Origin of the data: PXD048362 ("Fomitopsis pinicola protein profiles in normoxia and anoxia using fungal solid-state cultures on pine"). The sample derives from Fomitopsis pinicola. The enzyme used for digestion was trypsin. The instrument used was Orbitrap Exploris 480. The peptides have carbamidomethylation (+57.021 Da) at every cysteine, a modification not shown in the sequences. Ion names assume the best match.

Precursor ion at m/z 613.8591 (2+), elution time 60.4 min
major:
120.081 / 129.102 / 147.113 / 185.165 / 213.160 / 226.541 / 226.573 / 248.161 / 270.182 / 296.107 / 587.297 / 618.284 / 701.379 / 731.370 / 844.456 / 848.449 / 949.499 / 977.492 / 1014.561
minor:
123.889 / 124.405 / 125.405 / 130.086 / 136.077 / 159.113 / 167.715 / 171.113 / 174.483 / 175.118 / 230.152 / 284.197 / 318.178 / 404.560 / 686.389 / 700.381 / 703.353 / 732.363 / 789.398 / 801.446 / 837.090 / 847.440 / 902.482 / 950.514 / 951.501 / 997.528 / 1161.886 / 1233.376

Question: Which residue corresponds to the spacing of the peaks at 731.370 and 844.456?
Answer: They sit 113.086 apart, and that matches leucine or isoleucine (L/I) (residue mass 113.084).

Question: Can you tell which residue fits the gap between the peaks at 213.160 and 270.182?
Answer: Subtraction gives 57.022, which matches the residue mass of glycine (G) (57.021).

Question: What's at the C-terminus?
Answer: Residue: lysine (K).

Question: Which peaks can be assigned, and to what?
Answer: 129.10 (y1-H2O), 130.09 (y1-NH3), 147.11 (y1), 185.17 (a2), 213.16 (b2), 270.18 (b3), 284.20 (internal-IGI), 318.18 (y3), 618.28 (y6), 731.37 (y7), 844.46 (y8), 997.53 (y10-NH3), 1014.56 (y10)

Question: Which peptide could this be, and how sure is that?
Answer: VIGILLGQDNGK - 0.99

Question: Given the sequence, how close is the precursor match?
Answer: The mass error is +0.5 ppm, as the calculated m/z is 613.8588.

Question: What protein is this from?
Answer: Mov34-domain-containing protein (DAEQUDRAFT_687857, A0A165RZF5, Daedalea quercina), residues 43 to 54 (other genes whose proteins hold it: 1).

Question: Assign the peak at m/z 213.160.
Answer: The peak at m/z 213.160 is assigned to b2, which represents the first 2 residues (VI), charge 1+.